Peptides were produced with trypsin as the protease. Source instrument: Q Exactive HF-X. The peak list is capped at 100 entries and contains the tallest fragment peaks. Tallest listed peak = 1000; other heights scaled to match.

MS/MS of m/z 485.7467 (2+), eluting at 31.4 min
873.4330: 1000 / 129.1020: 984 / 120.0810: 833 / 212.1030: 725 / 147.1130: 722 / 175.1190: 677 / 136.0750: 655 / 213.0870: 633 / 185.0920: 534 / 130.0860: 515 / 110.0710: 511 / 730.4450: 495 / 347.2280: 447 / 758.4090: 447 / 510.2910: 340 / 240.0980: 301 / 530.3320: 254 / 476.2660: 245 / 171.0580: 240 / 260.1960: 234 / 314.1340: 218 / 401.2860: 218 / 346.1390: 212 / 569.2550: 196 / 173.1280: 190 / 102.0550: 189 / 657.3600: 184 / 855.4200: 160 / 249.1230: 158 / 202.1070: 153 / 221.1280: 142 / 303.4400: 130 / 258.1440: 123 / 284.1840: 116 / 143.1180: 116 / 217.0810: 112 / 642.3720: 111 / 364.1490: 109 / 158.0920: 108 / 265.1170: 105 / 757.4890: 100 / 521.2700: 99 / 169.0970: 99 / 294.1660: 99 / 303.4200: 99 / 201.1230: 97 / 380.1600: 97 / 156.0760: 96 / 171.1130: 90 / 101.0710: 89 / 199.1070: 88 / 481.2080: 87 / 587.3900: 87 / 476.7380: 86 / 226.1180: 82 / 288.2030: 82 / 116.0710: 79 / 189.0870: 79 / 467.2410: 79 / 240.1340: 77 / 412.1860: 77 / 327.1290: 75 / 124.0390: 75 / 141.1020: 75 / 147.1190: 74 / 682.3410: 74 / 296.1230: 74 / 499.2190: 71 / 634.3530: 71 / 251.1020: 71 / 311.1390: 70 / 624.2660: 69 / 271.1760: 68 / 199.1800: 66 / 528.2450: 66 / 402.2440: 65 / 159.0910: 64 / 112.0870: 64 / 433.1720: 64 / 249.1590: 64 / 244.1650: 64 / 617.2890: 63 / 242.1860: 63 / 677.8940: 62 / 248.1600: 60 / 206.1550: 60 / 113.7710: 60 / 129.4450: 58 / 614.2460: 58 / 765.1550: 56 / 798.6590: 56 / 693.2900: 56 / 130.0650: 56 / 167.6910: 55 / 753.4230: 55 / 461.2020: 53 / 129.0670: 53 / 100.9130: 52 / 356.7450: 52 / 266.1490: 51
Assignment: PDTFYSLK
Certainty: 99%
Formula: C46H67N9O14; Calculated monoisotopic mass: 969.4807 Da; Precursor mass error: -2.0 ppm; Explained intensity: 48%; Backbone bonds with an ion: 7 of 7; Peptide ends: one end was not made by the enzyme; Order not shown by the fragments: none
Ion assignments: Imm-F at 120.0810; y1-H2O at 129.1020; y1-NH3 at 130.0860; Imm-Y at 136.0750; y1 at 147.1130; a2 at 185.0920; b2 at 213.0870; y2-H2O at 242.1860; y2 at 260.1960; b3-H2O at 296.1230; b3 at 314.1340; int. DTF-H2O at 346.1390; y3 at 347.2280; int. DTF at 364.1490; int. TFY at 412.1860; b4 at 461.2020; precursor-H2O²⁺ at 476.7380; int. TFYS at 499.2190; y4 at 510.2910; b5 at 624.2660; y5 at 657.3600; b6-H2O at 693.2900; y6 at 758.4090; y7-H2O at 855.4200; y7 at 873.4330